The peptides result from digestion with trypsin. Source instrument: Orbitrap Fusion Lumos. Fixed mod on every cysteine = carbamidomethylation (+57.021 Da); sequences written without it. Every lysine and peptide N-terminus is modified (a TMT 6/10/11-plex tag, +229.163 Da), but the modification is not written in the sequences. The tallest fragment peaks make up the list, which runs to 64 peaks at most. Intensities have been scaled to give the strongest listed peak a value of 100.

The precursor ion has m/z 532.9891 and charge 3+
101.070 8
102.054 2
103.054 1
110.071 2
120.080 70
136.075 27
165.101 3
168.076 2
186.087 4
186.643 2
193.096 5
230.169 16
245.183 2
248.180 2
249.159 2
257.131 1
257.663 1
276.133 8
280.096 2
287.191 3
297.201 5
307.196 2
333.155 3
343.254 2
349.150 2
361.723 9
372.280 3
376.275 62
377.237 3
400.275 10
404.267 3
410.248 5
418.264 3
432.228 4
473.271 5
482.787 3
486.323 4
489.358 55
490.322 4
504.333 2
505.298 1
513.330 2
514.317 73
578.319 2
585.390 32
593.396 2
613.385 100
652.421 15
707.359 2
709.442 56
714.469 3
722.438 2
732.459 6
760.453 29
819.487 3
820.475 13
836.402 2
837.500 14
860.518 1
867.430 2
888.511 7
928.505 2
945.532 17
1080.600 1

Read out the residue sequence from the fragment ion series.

Precursor m/z = 532.9891, charge = 3+, neutral mass = 1595.945 Da.

Take water plus a proton (19.018) as the start and read the y series from the C-terminus:
y1 376.275: +357.257 = K(+229.16)
y2 489.358: +113.083 = L/I
y3 652.421: +163.063 = Y
y4 709.442: +57.021 = G
y5 837.500: +128.058 = Q
From the last y ion to the whole peptide (MH+): 759.45 = residues not identified by this step

b series read N-terminus first; origin at a proton (1.007):
b1 287.191: +286.184 = G with the terminal +229.16
b2 400.275: +113.084 = L/I
b3 514.317: +114.042 = N
b4 613.385: +99.068 = V
b5 760.453: +147.068 = F
b6 888.511: +128.058 = Q
b7 945.532: +57.021 = G
Subtracting water and the last b ion from MH+: 633.41 = residues not identified by this step

Matched peptide: GINVFQGYLK. Calculated mass: 1595.944 Da. The mass differences alone cannot distinguish L from I.

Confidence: 0.99
Peaks accounted for:
- 101.070: Q immonium
- 120.080: F immonium
- 136.075: Y immonium
- 186.087: internal QG
- 230.169: whole tag
- 245.183: y2++
- 276.133: internal FQ
- 287.191: b1
- 333.155: internal FQG
- 349.150: internal QGY
- 372.280: a2
- 376.275: y1
- 400.275: b2
- 486.323: a3
- 489.358: y2
- 514.317: b3
- 585.390: a4
- 613.385: b4
- 652.421: y3
- 709.442: y4
- 732.459: a5
- 760.453: b5
- 820.475: y5-NH3
- 837.500: y5
- 860.518: a6
- 888.511: b6
- 928.505: b7-NH3
- 945.532: b7